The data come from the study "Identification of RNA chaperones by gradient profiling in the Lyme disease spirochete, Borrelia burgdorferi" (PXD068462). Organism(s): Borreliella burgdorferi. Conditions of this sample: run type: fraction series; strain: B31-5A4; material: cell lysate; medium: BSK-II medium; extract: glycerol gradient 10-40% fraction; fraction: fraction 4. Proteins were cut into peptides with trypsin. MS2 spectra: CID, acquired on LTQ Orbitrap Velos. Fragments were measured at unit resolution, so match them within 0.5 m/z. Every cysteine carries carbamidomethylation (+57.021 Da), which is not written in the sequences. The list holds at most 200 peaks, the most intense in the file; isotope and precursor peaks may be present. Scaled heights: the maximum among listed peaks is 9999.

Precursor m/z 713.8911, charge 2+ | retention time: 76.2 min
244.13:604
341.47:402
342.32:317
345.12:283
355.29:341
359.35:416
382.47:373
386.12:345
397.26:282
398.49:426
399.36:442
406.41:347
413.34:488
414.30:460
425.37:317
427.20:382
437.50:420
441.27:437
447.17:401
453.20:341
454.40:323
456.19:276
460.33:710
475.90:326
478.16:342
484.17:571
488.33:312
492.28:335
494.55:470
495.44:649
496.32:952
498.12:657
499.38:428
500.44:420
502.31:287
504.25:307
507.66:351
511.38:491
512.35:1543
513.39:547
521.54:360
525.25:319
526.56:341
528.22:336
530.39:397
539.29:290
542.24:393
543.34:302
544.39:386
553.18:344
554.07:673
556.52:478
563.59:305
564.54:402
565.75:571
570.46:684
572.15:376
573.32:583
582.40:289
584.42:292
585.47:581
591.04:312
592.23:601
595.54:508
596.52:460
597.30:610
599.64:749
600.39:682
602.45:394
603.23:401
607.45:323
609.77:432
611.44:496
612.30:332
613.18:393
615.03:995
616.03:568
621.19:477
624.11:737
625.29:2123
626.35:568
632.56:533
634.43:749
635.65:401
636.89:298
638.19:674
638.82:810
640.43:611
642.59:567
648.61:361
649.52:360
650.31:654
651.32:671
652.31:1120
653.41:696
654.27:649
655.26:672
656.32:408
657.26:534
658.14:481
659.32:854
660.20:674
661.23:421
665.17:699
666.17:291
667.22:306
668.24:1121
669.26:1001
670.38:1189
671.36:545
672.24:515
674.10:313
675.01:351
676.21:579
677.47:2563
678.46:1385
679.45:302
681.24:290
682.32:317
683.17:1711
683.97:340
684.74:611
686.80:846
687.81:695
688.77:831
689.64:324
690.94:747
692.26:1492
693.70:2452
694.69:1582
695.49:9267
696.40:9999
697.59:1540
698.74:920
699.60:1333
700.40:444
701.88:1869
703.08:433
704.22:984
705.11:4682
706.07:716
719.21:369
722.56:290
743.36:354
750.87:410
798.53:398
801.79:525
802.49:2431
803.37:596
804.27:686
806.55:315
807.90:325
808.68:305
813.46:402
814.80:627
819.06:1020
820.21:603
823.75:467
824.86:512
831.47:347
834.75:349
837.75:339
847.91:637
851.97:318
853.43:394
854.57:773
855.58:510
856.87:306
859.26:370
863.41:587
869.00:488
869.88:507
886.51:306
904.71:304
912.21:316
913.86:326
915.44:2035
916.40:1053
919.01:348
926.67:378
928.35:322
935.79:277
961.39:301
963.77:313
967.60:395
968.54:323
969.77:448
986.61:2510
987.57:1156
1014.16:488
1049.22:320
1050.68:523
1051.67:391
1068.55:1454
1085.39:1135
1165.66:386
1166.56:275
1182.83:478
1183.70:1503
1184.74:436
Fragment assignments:
705.11 prec-H2O++
986.61 y9
802.49 y7
625.29 b6
915.44 y8
512.35 b5
1183.70 b11
1068.55 b10
670.38 y6-H2O
987.57 y9 isotope
1085.39 y10
916.40 y8 isotope
460.33 y4
244.13 y2
803.37 y7 isotope
573.32 y5
626.35 b6 isotope
513.39 b5 isotope
441.27 b4
1184.74 b11 isotope
967.60 b9
Shortlist: {"IDIVAINDLTDPK": 0.99}
Modified residues: none; Calculated mass: 1425.7715 Da; Mass error: -2.7 ppm; Matched intensity: 19%; From protein: Glyceraldehyde-3-phosphate dehydrogenase (gap, P46795); Protein positions: 24-36; Organism: Borreliella burgdorferi; Order taken from the database: I1-I3, N7-D8, P12-K13